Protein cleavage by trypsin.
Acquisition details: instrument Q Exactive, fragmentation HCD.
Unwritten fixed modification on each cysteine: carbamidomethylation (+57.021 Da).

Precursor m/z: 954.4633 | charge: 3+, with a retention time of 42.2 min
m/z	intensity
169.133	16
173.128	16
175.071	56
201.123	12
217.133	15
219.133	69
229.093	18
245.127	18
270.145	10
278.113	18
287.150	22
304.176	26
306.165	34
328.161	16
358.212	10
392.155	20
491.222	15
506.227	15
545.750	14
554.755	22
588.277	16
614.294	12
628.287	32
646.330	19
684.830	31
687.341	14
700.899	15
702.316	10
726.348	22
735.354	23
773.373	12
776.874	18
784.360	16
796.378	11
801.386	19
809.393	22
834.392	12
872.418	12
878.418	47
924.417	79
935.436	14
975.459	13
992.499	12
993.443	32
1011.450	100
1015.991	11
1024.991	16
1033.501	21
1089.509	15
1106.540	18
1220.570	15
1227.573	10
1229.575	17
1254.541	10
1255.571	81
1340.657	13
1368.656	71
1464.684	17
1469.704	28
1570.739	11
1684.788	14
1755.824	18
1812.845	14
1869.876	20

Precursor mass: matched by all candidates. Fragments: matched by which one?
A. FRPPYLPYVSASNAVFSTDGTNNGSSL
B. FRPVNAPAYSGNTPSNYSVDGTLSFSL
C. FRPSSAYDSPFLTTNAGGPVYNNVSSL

Best fit: C

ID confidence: 99%
Explained peaks: y2 = 219.133 | y3 = 306.165 | y7 = 796.378 | y9 = 992.499 | y11 = 1106.540 | b2 = 304.176 | b6 = 646.330 | b7 = 809.393 | b8 = 924.417 | b9 = 1011.450 | b9²⁺ = 506.227 | b10²⁺ = 554.755 | b11 = 1255.571 | b11²⁺ = 628.287 | b12 = 1368.656 | b12²⁺ = 684.830 | b13 = 1469.704 | b13²⁺ = 735.354 | b14 = 1570.739 | b15 = 1684.788 | b16 = 1755.824 | b16²⁺ = 878.418 | b17 = 1812.845 | b18 = 1869.876 | b18²⁺ = 935.436 | b20²⁺ = 1033.501 | y2-H2O = 201.123 | y11-NH3 = 1089.509 | b2-NH3 = 287.150 | b9-H2O = 993.443 | b10-H2O²⁺ = 545.750 | b13-H2O²⁺ = 726.348 | b14-H2O²⁺ = 776.874 | b15-NH3²⁺ = 834.392 | b20-NH3²⁺ = 1024.991 | b23-NH3²⁺ = 1220.570 | a11 = 1227.573 | a12 = 1340.657 | internal SS = 175.071 | internal PF-CO = 217.133 | internal NN = 229.093 | internal PF = 245.127 | internal YN = 278.113 | internal NNV = 328.161 | internal PFL = 358.212 | internal YNN = 392.155 | internal VYNN = 491.222 | internal PVYNN = 588.277 | internal PVYNNV = 687.341